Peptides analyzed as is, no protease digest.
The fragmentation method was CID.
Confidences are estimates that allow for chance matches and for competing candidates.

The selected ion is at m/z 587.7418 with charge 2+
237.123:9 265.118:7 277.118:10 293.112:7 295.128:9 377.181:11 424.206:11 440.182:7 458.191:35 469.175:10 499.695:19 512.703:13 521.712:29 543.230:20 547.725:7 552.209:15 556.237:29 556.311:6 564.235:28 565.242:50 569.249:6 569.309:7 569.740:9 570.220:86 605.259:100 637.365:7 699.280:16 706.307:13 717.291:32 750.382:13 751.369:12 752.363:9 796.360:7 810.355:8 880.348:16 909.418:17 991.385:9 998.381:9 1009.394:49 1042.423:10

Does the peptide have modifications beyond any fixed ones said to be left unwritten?
Yes. The peptide carries the following: oxidation on M3.

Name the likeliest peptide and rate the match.
SYM(+15.99)ATFYEF, probability 0.99

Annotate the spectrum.
605.26 → y4
570.22 → b5
1009.39 → b8
458.19 → y3
717.29 → b6
699.28 → b6-H2O
880.35 → b7
552.21 → b5-H2O
706.31 → y5
277.12 → y2-H2O
469.18 → b4
991.39 → b8-H2O
295.13 → y2
293.11 → YE internal
265.12 → YE-CO internal
440.18 → y3-H2O

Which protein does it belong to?
Ras GTPase-activating protein 3 (RASA3, Q14644), residues 536 to 544.

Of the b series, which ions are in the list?
b4, b5, b6, b7 and b8.